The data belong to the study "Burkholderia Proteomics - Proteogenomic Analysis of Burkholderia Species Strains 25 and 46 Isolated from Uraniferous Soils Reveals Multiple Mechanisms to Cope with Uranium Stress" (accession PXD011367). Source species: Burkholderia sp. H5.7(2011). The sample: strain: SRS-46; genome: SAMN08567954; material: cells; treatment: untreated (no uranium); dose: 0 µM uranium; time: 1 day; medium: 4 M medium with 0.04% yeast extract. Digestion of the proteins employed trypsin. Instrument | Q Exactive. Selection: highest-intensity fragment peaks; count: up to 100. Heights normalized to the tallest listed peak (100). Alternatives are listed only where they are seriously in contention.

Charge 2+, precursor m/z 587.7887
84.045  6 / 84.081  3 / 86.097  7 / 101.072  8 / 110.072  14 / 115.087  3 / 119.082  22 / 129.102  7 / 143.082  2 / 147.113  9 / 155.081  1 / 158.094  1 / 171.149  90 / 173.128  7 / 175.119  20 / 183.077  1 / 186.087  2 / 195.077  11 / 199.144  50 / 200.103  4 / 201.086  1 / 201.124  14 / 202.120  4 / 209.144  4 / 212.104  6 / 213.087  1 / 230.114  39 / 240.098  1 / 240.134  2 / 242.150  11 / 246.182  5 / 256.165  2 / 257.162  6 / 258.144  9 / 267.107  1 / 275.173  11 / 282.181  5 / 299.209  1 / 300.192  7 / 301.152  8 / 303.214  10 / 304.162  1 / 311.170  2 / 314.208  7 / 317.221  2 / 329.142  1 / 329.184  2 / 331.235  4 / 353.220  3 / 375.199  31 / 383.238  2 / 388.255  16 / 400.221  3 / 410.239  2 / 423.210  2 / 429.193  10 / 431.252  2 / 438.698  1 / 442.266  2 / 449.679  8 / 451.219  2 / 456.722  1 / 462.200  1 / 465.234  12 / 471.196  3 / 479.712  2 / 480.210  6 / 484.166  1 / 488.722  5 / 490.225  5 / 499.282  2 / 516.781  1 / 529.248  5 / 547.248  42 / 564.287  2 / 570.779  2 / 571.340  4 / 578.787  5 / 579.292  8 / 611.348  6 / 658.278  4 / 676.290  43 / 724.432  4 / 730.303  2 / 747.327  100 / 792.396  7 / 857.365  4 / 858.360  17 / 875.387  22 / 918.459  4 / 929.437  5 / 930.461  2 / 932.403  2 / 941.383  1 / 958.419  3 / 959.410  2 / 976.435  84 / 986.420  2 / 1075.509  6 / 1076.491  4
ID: VVTQAEGDAER (firm)
PTMs: none; Monoisotopic mass: 1173.5626 Da; Precursor error: +0.2 ppm; Intensity explained: 71%; Bond coverage: 10 of 10; Precursor neutral mass: 1173.563 Da; Residues whose order the peaks leave open: none
Fragment ions:
y1 175.119
y2 304.162
y3 375.199
y4 490.225
y5 547.248
y6 676.290
y7 747.327
y8 875.387
y9 976.435
y9++ 488.722
y10 1075.509
b2 199.144
b3 300.192
y1-NH3 158.094
y6-H2O 658.278
y7-NH3 730.303
y8-NH3 858.360
y8-H2O++ 429.193
y9-H2O 958.419
y9-NH3 959.410
y9-H2O++ 479.712
y9-NH3++ 480.210
y10-H2O++ 529.248
b3-H2O 282.181
b4-H2O 410.239
a2 171.149
p-H2O++ 578.787
int(VT-CO) 173.128
int(AE-H2O) 183.077
int(AE) 201.086
int(VT) 201.124
int(TQ-CO) 202.120
int(TQ-H2O) 212.104
int(TQ) 230.114
int(TQA) 301.152
int(VTQ-H2O) 311.170
int(VTQ) 329.184
int(VTQA) 400.221
imm(E-H2O) 84.045
imm(Q) 101.072
Apparently also in the isolation window: AAGNHIVEHVK/2 at m/z 587.82, with b2 143.082, y1 147.113, b3 200.103, y2 246.182, y3 383.238, b6 564.287, y5 611.348, y6 724.432, b8 792.396